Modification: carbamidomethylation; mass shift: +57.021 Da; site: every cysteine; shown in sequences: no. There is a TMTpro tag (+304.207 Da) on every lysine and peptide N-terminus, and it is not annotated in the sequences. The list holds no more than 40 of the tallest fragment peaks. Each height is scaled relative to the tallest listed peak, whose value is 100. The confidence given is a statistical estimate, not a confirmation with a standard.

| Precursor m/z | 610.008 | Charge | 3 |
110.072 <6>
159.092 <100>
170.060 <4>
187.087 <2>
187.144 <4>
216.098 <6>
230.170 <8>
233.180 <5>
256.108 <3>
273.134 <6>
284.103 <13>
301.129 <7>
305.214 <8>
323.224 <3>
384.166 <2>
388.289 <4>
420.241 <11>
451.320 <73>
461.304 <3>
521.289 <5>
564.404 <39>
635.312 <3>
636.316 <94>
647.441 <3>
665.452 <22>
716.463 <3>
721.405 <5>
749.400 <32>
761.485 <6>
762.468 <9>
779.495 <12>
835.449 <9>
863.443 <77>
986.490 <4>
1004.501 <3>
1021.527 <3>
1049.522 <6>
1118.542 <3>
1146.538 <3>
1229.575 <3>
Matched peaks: {"y1": 451.320, "y2": 564.404, "y3": 665.452, "y4": 779.495, "b1": 420.241, "b2": 521.289, "b3": 636.316, "b4": 749.400, "b5": 863.443, "b6": 1049.522, "y3-H2O": 647.441, "y4-H2O": 761.485, "y4-NH3": 762.468, "b7-NH3": 1146.538, "a4": 721.405, "a5": 835.449, "a6": 1021.527, "int. NT": 216.098, "int. NW-CO": 273.134, "int. NW": 301.129, "imm. W": 159.092, "whole tag": 305.214}
Peptide call: DTDINWNTLK (very high)
Modifications: only the fixed ones
Calculated monoisotopic mass: 1827.0024 Da
Intensity explained: 88%
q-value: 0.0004
Observed mass: 1827.002 Da

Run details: Sample from Python bivittatus. Experimental condition: material: heart ventricle tissue; mixed: pooled feeding timepoints (TMT multiplex). Proteins were digested with trypsin. The instrument used was Q Exactive HF-X. The peak lists were processed by MaxQuant, which moves fragments of known charge to their 1+ m/z.